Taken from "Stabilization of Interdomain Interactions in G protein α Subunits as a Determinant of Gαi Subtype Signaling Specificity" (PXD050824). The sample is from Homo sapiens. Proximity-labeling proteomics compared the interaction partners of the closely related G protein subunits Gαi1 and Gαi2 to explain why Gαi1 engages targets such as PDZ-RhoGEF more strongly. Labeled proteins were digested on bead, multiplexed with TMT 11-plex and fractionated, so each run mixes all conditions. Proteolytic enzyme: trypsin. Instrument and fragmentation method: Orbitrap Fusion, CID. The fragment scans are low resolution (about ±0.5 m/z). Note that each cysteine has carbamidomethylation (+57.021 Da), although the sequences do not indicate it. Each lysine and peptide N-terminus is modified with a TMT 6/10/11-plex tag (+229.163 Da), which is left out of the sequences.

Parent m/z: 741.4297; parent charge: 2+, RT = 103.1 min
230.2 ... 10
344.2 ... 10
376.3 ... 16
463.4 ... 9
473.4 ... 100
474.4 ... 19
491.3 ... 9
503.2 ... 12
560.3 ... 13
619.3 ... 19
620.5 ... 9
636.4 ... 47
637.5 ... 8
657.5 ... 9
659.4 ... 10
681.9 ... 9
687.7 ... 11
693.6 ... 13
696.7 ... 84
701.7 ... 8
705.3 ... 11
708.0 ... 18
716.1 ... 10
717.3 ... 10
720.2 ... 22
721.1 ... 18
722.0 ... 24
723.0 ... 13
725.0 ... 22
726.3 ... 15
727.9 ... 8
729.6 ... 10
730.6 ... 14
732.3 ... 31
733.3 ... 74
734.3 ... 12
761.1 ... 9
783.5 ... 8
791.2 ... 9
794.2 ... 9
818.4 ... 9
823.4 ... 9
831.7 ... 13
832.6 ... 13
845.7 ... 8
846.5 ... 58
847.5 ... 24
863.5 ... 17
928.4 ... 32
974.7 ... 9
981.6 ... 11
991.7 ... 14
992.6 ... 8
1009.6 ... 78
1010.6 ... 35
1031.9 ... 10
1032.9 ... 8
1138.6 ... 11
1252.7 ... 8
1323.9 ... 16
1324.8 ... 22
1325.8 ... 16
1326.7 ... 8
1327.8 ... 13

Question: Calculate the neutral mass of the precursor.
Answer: Applying (m/z − 1.00728) × 2 yields 1480.845 Da.

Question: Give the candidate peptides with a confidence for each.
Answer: NFQNIYPK
Assignment confidence: almost certain, 99%
Other possibilities: none found

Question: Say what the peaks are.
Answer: b1 344.2, y1 376.3, a2 463.4, y2 473.4, y2 M+1 474.4, b2 491.3, b3 619.3, b3 M+1 620.5, y3 636.4, y3 M+1 637.5, precursor-H2O²⁺ 732.3, y5-H2O 845.7, b5 846.5, b5 M+1 847.5, y5 863.5, a6 981.6, y6 991.7, y6 M+1 992.6, b6 1009.6, b6 M+1 1010.6, y7 1138.6

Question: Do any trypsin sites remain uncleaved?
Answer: No, none.